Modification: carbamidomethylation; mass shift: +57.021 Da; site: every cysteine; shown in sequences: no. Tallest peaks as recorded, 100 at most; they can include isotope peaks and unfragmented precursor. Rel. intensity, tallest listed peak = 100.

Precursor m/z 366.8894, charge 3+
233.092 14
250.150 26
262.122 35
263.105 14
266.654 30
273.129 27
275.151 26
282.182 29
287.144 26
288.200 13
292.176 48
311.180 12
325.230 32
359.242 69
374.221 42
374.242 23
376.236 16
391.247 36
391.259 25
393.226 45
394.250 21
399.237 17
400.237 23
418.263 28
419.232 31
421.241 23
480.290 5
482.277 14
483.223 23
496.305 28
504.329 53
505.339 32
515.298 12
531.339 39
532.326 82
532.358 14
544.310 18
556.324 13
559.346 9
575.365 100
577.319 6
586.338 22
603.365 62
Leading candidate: RYVLAHALR (0.99)
PTMs: none; Chemical formula: C50H83N17O11; Monoisotopic mass: 1097.6458 Da; Precursor error: +0.5 ppm; Matched intensity: 47%; Bond coverage: 5 of 8; Source protein: 16S rRNA m(2)G 1207 methyltransferase RsmC (CCNA_01914, A0A0H3C929); Protein positions: 59-67; Organism: Caulobacter vibrioides; Precursor neutral mass: 1097.646 Da; Order not shown by the fragments: R1-V3, L8-R9
What each peak is: 288.200 [y2], 359.242 [y3], 496.305 [y4], 419.232 [b3], 532.326 [b4], 603.365 [b5], 515.298 [b4-NH3], 586.338 [b5-NH3], 292.176 [a2], 391.247 [a3], 504.329 [a4], 575.365 [a5], 393.226 [int(LAHA)]

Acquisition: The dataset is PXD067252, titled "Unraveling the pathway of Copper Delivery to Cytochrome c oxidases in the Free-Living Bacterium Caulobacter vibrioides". Species sampled: Caulobacter vibrioides NA1000. The sample was digested using trypsin. The experiment used timsTOF Pro as its mass spectrometer.